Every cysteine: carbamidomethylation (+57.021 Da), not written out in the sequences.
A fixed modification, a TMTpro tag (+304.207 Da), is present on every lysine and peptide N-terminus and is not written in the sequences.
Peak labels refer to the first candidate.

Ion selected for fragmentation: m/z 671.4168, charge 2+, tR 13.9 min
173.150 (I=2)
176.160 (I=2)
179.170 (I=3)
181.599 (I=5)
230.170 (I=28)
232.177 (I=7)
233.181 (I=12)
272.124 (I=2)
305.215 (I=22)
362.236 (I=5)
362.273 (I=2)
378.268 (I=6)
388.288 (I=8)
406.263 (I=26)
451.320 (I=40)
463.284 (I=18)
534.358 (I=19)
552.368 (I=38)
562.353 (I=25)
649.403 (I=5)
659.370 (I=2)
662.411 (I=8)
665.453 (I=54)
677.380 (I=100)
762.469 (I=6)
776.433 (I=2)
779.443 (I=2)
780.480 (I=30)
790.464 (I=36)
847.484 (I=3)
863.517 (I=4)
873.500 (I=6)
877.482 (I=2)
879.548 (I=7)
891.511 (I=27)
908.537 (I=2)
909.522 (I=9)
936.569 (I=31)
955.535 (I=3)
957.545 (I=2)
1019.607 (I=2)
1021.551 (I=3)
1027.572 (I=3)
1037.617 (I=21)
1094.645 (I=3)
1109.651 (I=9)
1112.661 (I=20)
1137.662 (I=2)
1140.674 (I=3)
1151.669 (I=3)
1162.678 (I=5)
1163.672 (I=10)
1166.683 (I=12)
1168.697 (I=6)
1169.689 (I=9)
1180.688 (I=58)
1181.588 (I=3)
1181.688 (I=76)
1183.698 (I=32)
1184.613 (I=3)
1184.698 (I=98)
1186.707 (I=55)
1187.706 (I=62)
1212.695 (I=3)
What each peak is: internal GVD at 272.124, intact tag at 305.215, a1 at 378.268, b1 at 406.263, y1 at 451.320, b2 at 463.284, a3 at 534.358, y2 at 552.368, b3 at 562.353, b4-H2O at 659.370, p-H2O(2+) at 662.411, y3 at 665.453, b4 at 677.380, y4-H2O at 762.469, y4 at 780.480, b5 at 790.464, a6 at 863.517, b6-H2O at 873.500, y5 at 879.548, b6 at 891.511, y6 at 936.569
Peptide candidates:
1) TGVDLTK, 99%
Explained intensity: 46%; Backbone bonds with an ion: 6 of 6; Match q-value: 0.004; Organism: Mus musculus; Order taken from the database: none

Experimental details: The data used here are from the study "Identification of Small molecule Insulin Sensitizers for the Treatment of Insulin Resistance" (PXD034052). The origin of the sample is Mus musculus. Sample conditions: multiplex: pooled TMTpro-16plex channels of mixed experimental conditions. Cleavage enzyme: trypsin. Peptides were fragmented with HCD and the spectra were recorded on Orbitrap Eclipse.